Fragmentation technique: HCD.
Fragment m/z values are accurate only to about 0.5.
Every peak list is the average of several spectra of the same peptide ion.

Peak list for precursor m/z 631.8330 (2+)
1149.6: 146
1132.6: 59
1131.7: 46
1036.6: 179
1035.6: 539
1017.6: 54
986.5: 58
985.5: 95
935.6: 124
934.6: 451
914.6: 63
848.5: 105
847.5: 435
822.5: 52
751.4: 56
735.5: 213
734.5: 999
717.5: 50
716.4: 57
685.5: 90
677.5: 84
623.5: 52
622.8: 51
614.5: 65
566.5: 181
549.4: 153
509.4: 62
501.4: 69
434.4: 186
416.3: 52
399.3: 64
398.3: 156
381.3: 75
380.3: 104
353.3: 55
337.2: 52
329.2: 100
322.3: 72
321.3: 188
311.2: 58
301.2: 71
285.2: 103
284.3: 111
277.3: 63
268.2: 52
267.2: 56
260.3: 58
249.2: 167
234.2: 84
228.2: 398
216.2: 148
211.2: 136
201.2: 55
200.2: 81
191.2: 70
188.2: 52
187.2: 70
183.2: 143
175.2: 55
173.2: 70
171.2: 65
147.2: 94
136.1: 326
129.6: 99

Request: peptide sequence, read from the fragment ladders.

The precursor ion (m/z 631.8330, charge 2+) has a neutral mass of 1261.651 Da.

Series: y; read from: C-terminus; start: water plus a proton (19.018):
y1 147.2: +128.2 = K/Q
y2 234.2: +87.0 = S
y3 321.3: +87.1 = S
y4 434.4: +113.1 = L/I
y5 549.4: +115.0 = D
y6 677.5: +128.1 = K/Q
y7 734.5: +57.0 = G
y8 847.5: +113.0 = L/I
y9 934.6: +87.1 = S
y10 1035.6: +101.0 = T
y11 1149.6: +114.0 = N
Remainder from the last y ion to MH+: 113.1 = L/I

b series, reading in from the N-terminus, initial value a proton (1.007):
b2 228.2: +227.2 = maybe A + R, or K/Q + V, or L/I + N; order not shown
b3 329.2: +101.0 = T

Match: INTSIGQDLSSK, calculated mass 1261.651 Da. Note that the steps do not separate L from I or K from Q.

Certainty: very strong
Peak labels:
  147.2 y1
  234.2 y2
  321.3 y3
  434.4 y4
  549.4 y5
  677.5 y6
  734.5 y7
  847.5 y8
  934.6 y9
  1035.6 y10
  1149.6 y11
  228.2 b2
  329.2 b3
  216.2 y2-H2O
  716.4 y7-H2O
  1017.6 y10-H2O
  509.4 y10-H2O++
  1131.7 y11-H2O
  1132.6 y11-NH3
  566.5 y11-H2O++
  211.2 b2-NH3
  311.2 b3-H2O
  398.3 b4-H2O
  200.2 a2
  301.2 a3
  501.4 a5
  914.6 a9
  735.5 y7 iso1
  848.5 y8 iso1
  935.6 y9 iso1
  1036.6 y10 iso1